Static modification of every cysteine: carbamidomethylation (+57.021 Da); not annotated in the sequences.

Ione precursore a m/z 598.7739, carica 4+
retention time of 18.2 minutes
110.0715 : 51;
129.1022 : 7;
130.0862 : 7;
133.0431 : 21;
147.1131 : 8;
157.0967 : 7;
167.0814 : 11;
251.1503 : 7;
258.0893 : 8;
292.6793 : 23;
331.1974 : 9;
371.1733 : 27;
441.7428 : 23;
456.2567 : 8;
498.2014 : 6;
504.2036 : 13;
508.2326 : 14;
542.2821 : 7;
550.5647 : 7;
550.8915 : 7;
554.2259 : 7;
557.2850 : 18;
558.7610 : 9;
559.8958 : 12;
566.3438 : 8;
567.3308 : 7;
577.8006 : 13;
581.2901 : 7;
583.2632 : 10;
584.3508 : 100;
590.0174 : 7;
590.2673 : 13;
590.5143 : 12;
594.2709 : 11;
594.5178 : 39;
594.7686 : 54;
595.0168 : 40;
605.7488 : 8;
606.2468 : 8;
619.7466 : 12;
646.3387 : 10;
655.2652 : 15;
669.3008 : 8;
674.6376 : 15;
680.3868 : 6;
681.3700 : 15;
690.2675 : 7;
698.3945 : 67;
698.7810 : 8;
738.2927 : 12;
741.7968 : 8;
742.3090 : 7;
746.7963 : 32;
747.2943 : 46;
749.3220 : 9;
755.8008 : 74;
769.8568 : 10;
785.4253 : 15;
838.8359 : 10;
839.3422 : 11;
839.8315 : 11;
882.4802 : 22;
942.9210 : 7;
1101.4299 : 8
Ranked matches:
1. CPLHSCVSCHASNPSNPRPSK 0.99
Intensity explained: 81% | Bond coverage: 15 of 20 | Protein's organism: Homo sapiens | Neutral mass: 2391.066 Da | Stretches of unproven order: S5-V7, S8-C9, P17-R18, P19-S20
Ions assigned: 147.11 -> y1, 331.20 -> y3, 584.35 -> y5, 292.68 -> y5²⁺, 698.39 -> y6, 785.43 -> y7, 882.48 -> y8, 441.74 -> y8²⁺, 542.28 -> y10²⁺, 577.80 -> y11²⁺, 769.86 -> y14²⁺, 942.92 -> y17²⁺, 674.64 -> y18³⁺, 558.76 -> y20⁴⁺, 258.09 -> b2, 371.17 -> b3, 508.23 -> b4, 1101.43 -> b9, 619.75 -> b10²⁺, 655.27 -> b11²⁺, 698.78 -> b12²⁺, 755.80 -> b13²⁺, 504.20 -> b13³⁺, 749.32 -> b20³⁺, 129.10 -> y1-H2O, 130.09 -> y1-NH3, 157.10 -> y3-H2O²⁺, 566.34 -> y5-H2O, 567.33 -> y5-NH3, 680.39 -> y6-H2O, 681.37 -> y6-NH3, 746.80 -> b13-H2O²⁺, 747.29 -> b13-NH3²⁺, 838.84 -> b15-H2O²⁺, 133.04 -> a1, 594.27 -> prec-H2O⁴⁺, 594.52 -> prec-NH3⁴⁺, 251.15 -> internal LH, 110.07 -> immonium H, 594.77 -> prec-NH3⁴⁺ iso1, 595.02 -> prec-NH3⁴⁺ iso2, 839.34 -> b15-H2O²⁺ iso1

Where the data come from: This one is from Homo sapiens. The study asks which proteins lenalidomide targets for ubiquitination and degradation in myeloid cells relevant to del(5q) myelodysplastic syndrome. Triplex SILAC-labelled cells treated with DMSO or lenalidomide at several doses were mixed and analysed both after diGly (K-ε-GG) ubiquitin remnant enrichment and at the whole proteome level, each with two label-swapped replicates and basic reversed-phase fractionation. Experimental condition: extract: whole proteome; method: triplex SILAC (light/medium/heavy), basic reversed-phase fractionation, Q Exactive; silac mix: light DMSO, medium lenalidomide 1 uM, heavy lenalidomide 10 uM; fraction: 01. The proteins were cleaved with trypsin. Ions fragmented via HCD.